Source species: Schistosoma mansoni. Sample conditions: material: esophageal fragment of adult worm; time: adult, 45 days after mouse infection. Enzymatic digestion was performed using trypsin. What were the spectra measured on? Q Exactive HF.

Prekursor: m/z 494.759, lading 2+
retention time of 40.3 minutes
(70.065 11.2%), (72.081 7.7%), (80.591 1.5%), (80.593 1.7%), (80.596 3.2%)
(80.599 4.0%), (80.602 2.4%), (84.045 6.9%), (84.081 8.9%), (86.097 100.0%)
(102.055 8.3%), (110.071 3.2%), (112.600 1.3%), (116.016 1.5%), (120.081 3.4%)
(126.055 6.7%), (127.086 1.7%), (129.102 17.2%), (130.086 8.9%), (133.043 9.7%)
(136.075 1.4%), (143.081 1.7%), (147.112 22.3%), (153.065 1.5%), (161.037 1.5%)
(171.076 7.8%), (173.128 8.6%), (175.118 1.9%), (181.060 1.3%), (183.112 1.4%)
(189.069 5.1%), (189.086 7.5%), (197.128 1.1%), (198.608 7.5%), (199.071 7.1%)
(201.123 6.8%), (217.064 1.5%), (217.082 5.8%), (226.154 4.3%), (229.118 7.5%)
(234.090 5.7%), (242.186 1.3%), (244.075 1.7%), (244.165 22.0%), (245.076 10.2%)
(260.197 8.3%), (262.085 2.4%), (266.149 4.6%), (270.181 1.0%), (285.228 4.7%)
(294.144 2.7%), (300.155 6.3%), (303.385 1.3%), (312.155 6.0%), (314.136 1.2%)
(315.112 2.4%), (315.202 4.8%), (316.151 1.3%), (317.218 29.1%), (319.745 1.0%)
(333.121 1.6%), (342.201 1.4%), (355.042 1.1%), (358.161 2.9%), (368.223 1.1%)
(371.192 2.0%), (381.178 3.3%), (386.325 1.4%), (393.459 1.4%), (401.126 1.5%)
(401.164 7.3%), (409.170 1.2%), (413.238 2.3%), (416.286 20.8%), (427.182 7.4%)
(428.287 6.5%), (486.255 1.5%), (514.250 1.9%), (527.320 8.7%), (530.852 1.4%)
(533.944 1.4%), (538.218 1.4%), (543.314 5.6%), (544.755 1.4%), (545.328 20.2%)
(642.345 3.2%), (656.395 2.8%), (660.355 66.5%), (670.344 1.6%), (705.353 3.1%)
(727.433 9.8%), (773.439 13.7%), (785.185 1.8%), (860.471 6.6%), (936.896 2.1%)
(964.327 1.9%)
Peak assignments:
y1 +K 147.112
y2 +P 244.165
y3 +A 315.202
y4 +L 428.287
y5 +D 543.314
y6 +L 656.395
y7 +A 727.433
b2 +C[Carbamidomethyl]T 262.085
b3 +A 333.121
y1-18 129.102
y1-17 130.086
y2-18 226.154
b2-18 244.075
b3-18 315.112
a1 133.043
a2 234.090
internal ALD 300.155
internal LDL 342.201
internal ALDL 413.238
P immonium 70.065
K-17 immonium 84.081
L/I immonium 86.097
Best match: C[Carbamidomethyl]TALDLAPK
Confidence: very high, 99%
Modified residues: carbamidomethylation on C1; Elemental formula: C42H73N11O14S; Theoretical neutral mass: 987.5059 Da; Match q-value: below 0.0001; Observed mass: 987.503 Da; Residues the ladder does not order: C1-T2
Likely co-fragmented peptide: ESLDEVGLK (2+), giving b2 217.082, y2 260.197, y3 317.218, y4 416.286, y5 545.328, y6 660.355, y7 773.439, y8 860.471